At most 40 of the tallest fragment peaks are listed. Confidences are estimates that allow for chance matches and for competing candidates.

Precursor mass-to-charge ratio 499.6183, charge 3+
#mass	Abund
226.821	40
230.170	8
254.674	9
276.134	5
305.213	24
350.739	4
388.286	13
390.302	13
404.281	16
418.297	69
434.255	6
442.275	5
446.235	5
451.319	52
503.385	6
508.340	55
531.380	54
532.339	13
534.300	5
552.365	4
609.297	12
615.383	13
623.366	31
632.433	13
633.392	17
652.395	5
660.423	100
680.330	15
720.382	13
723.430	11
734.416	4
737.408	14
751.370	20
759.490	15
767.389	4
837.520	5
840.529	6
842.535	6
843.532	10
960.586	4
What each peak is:
mz,ion
305.213,tag ion
404.281,b1
446.235,y4
532.339,b2
609.297,y5
633.392,b3
680.330,y6
751.370,y7
Interpretation: [TMTpro]-VQTLAAYEAAR (confidence 0.99)
Mods: a TMTpro tag on the N-terminus | Formula: C60[13C]7H110N16[15N]2O20 | Calculated mass: 1495.8319 Da | Precursor error: +0.8 ppm | Share of listed intensity explained: 17% | Bonds covered: 7 of 10 | Order not fixed by the main ion series: E8-R11

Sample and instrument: The digestion used trypsin. Mass spectrometer used: Orbitrap Fusion Lumos.